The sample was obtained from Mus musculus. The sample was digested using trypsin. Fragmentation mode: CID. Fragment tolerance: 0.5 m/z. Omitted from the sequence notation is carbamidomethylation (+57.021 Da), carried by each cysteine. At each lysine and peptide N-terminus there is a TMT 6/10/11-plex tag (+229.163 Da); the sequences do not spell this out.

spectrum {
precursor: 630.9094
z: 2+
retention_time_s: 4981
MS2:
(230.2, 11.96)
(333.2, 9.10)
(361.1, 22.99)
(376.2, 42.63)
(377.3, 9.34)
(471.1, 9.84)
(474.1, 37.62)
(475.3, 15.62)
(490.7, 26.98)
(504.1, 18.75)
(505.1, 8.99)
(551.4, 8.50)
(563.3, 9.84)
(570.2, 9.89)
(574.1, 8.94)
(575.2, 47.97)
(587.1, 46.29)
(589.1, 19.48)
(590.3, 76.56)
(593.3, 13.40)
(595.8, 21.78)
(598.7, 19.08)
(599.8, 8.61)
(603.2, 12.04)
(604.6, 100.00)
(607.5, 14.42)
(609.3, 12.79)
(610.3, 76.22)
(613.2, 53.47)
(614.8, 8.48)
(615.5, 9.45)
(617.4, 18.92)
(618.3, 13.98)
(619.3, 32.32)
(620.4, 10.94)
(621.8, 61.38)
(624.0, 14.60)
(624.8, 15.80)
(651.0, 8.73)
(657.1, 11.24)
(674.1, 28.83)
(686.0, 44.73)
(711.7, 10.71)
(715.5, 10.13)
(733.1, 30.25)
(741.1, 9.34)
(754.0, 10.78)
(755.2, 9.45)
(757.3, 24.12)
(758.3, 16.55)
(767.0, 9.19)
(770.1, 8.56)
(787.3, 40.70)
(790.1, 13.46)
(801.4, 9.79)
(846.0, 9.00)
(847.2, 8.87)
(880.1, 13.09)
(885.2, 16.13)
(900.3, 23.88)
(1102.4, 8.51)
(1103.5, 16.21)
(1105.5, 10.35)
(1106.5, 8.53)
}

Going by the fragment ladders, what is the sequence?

At charge 2+, a precursor m/z of 630.9094 gives a neutral mass of 1259.804 Da.

y ions in order from the C-terminus, measured from water plus a proton (19.018):
y1 376.2: +357.2 = K(+229.16)
y2 504.1: +127.9 = Q
y3 575.2: +71.1 = A
y4 674.1: +98.9 = V
y5 787.3: +113.2 = L/I
y6 900.3: +113.0 = L/I
Last y ion to whole peptide (MH+): 360.5 = M with the terminal +229.16

b series, read from the N-terminus, beginning at a proton (1.007):
b1 361.1: +360.1 = M with the terminal +229.16
b2 474.1: +113.0 = L/I
b3 587.1: +113.0 = L/I
b5 757.3: +170.2 = a mass that would fit A + V, or G + L/I
(MH+ - H2O) less the final b ion: 485.5 = a mass that would fit K(+229.16) + Q

MILVAQK, calculated mass 1259.804 Da, is the peptide that was matched. Caveat: nothing in these steps tells L from I.

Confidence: confident, 99%
Fragment assignments: b1 361.1; y1 376.2; y1 M+1 377.3; b2 474.1; b2 M+1 475.3; y2 504.1; y3 575.2; b3 587.1; parent-H2O²⁺ 621.8; y4 674.1; b5 757.3; y5 787.3; y6 900.3